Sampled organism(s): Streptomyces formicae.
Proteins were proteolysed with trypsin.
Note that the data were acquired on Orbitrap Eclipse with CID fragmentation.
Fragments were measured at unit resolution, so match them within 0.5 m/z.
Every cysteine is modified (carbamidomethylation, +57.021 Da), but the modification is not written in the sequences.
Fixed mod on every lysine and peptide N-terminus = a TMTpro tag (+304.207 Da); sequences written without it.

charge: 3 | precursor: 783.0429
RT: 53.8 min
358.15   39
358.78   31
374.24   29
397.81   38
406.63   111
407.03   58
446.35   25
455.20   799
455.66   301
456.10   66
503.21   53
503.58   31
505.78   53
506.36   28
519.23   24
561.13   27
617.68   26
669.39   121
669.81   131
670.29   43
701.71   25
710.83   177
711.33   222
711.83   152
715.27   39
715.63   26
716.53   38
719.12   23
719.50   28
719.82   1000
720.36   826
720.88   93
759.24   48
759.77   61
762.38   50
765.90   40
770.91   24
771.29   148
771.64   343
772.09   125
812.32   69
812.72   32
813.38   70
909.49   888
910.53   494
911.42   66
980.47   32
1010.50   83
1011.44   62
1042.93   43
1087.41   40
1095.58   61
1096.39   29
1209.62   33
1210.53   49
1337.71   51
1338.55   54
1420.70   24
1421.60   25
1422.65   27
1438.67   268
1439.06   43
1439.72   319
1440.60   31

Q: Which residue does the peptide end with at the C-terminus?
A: R, that is, arginine.

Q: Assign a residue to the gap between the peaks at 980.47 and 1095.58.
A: The difference is 115.11, which corresponds to aspartate (D), residue mass 115.03.

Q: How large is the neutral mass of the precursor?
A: Result 2346.107 Da; calc: (m/z − 1.00728) × 3.

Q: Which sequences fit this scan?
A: VDGGEFADNQTPPPDEQAR
Reliability: confident

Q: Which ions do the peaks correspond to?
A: 374.24 y3 +QAR, 503.21 y4 +E, 715.27 y6 +PD, 358.15 y6(2+), 812.32 y7 +P, 406.63 y7(2+), 1010.50 y9 +TP, 505.78 y9(2+), 519.23 b2 +VD, 762.38 b5 +GGE, 980.47 b7 +FA, 1095.58 b8 +D, 1209.62 b9 +N, 1337.71 b10 +Q, 669.81 b10(2+), 455.20 y8(2+) or b6(2+), 710.83 b11-H2O(2+) or y13-H2O(2+), 719.82 y13(2+) or b11(2+), 909.49 y8 or b6, 1438.67 y13 or b11, 1011.44 y9 13C, 1096.39 b8 13C

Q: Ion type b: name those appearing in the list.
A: b2, b5, b7, b8, b9 and b10.

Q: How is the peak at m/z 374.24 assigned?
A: Identity of m/z 374.24: y3 - the last 3 residues (QAR), charge 1+.

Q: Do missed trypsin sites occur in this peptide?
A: None present.

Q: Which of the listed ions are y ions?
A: y3, y4, y6, y7 and y9.